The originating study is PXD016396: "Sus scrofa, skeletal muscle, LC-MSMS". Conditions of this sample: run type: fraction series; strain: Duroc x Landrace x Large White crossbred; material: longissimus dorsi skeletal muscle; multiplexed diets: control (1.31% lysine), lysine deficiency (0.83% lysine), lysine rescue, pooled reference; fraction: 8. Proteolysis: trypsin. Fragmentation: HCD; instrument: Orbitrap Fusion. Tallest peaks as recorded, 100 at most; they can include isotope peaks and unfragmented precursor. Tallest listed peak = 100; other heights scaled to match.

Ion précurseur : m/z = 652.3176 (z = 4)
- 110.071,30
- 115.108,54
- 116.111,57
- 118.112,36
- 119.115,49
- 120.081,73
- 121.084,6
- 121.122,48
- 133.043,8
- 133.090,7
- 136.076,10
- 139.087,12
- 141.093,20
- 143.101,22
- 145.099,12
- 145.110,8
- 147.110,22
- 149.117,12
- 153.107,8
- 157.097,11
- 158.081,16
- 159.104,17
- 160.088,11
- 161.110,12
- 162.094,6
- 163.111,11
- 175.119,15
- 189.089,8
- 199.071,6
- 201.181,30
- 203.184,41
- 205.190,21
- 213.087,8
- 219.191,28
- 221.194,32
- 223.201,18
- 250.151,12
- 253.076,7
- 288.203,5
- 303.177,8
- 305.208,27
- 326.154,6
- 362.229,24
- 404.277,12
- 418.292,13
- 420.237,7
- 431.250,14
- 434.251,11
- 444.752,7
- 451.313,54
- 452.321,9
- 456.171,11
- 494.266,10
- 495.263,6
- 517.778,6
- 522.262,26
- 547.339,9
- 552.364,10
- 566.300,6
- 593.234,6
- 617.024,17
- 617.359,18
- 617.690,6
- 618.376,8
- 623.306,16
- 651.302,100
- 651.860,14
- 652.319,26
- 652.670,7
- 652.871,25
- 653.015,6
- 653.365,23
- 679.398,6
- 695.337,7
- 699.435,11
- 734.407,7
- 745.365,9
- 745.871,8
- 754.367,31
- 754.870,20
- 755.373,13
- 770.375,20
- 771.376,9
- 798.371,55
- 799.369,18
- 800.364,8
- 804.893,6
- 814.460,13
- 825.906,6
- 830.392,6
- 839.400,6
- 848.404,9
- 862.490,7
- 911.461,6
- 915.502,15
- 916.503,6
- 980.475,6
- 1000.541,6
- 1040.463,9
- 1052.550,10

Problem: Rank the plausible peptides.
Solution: {"(itraq8)-GC(cam)EFISTPDQDHTDFTK(itraq8)": "confident"}

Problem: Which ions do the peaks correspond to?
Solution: y1 (451.313), y2 (552.364), y3 (699.435), y4 (814.460), y5 (915.502), y6 (1052.550), y10++ (754.367), y11++ (804.893), y12++ (848.404), b1 (362.229), b2 (522.262), b4 (798.371), b5 (911.461), y6-H2O++ (517.778), y10-H2O++ (745.365), y12-H2O++ (839.400), b6-H2O (980.475), a2 (494.266), a3 (623.306), a4 (770.375), precursor++++ (652.319), PDQD internal (456.171), immonium H (110.071), immonium C(cam) (133.043), reporter ion (115.108), reporter ion (116.111), reporter ion (118.112), reporter ion (119.115), reporter ion (121.122), y1 13C (452.321), y10-H2O++ 13C (745.871), y10++ 13C (754.870), y10++ 13C2 (755.373), a4 13C (771.376), b4 13C (799.369), y5 13C (916.503)

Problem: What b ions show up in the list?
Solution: b1, b2, b4 and b5.

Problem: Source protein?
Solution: Thiamin pyrophosphokinase 1 (TPK1, A0A8D1PDS6), residues 87 to 103 (not unique: other genes encoding it, 1).